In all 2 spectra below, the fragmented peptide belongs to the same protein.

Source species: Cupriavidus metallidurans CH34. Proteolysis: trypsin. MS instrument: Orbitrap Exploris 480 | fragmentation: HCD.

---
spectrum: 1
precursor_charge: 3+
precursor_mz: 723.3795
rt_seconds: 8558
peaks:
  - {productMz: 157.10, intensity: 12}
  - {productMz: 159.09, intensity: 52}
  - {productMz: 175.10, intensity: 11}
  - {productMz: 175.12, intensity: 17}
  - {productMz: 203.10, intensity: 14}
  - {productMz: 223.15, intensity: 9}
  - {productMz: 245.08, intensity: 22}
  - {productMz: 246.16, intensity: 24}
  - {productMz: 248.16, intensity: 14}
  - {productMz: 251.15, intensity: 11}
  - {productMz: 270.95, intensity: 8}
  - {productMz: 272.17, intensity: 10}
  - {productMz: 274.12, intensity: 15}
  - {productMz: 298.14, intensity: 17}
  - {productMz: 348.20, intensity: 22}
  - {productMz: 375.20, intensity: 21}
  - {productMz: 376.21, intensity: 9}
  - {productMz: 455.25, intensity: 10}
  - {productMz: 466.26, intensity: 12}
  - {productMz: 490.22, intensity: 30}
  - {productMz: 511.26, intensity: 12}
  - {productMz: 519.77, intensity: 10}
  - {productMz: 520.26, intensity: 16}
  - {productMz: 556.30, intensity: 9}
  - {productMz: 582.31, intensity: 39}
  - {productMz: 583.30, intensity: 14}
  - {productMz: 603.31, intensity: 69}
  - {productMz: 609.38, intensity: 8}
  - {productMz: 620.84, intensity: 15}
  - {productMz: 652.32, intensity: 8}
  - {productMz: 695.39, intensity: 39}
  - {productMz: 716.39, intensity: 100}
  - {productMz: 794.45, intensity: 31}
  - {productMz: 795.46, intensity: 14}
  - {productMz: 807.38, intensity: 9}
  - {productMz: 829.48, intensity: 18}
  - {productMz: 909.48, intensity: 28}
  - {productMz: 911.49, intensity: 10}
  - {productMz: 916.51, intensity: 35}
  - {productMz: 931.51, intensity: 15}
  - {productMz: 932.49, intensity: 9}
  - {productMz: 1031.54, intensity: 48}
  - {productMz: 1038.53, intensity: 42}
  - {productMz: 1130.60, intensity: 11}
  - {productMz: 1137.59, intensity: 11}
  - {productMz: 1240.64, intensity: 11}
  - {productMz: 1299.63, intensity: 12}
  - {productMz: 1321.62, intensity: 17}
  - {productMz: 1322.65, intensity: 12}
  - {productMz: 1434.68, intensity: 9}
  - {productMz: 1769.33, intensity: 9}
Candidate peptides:
1. PLHYAIVDEVDSILIDEAR: almost certain
Annotation: 716.39 is y6 | 603.31 is y5 | 1031.54 is y9 | 1038.53 is b9 | 582.31 is b5 | 695.39 is b6 | 916.51 is y8 | 794.45 is b7 | 490.22 is y4 | 909.48 is b8 | 246.16 is y2 | 348.20 is b3 | 245.08 is internal DE | 375.20 is y3 | 829.48 is y7 | 175.12 is y1 | 1321.62 is b12-H2O | 511.26 is b4 | 1130.60 is y10 | 1137.59 is b10 | 251.15 is internal LH | 519.77 is b9^2 | 455.25 is b8^2

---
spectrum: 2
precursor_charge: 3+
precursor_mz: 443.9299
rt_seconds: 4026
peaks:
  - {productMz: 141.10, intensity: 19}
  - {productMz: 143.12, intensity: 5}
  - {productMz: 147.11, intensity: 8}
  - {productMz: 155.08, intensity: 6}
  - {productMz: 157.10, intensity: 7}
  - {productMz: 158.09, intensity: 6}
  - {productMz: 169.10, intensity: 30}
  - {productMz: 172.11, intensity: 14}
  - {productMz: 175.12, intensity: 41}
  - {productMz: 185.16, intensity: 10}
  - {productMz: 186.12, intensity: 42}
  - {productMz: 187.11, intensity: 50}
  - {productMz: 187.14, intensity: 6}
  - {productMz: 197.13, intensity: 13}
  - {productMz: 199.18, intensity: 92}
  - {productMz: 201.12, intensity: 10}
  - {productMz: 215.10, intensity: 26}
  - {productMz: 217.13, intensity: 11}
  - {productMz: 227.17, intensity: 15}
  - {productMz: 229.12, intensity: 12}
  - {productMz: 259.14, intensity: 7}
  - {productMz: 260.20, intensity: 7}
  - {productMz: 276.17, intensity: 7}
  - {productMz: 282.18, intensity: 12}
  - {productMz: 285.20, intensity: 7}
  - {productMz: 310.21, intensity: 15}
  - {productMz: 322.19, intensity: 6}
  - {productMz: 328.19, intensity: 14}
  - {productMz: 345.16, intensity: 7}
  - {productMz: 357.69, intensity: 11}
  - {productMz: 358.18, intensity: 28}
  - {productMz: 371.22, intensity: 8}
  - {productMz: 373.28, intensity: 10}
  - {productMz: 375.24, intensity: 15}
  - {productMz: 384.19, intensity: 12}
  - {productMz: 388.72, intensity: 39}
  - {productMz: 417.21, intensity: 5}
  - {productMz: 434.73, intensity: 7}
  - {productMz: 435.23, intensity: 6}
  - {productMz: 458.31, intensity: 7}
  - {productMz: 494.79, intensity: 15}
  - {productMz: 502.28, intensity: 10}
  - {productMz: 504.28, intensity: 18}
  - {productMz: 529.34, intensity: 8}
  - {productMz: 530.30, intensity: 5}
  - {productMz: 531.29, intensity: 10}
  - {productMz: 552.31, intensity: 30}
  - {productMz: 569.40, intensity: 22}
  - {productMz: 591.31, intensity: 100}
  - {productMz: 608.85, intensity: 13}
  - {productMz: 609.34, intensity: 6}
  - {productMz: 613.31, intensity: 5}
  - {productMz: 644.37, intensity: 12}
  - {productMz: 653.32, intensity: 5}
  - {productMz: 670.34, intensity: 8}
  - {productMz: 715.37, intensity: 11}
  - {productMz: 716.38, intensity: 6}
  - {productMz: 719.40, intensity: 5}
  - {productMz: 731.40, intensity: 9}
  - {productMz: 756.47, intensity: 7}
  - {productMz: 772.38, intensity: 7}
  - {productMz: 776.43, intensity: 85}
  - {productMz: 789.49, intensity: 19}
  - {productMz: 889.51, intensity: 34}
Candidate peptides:
1. LLDVIK[+57.0215]SEVTR: highly likely
Annotation: 591.31 is y5 | 199.18 is a2 | 776.43 is y6 | 187.11 is internal DV-CO | 175.12 is y1 | 388.72 is y6^2 | 889.51 is y7 | 552.31 is y9^2 | 215.10 is internal DV | 504.28 is y4 | 375.24 is y3 | 494.79 is y8^2 | 227.17 is b2 | 328.19 is internal LDV | 608.85 is y10^2 | 229.12 is internal LD | 201.12 is internal VT | 259.14 is y2-NH3 | 276.17 is y2 | 158.09 is y1-NH3

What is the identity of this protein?
Protein translocase subunit SecA (secA, Q1LIN6).

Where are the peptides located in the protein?
PLHYAIVDEVDSILIDEAR (202-220), LLDVIKSEVTR (824-834).

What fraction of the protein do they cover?
30 of 930 residues (3%).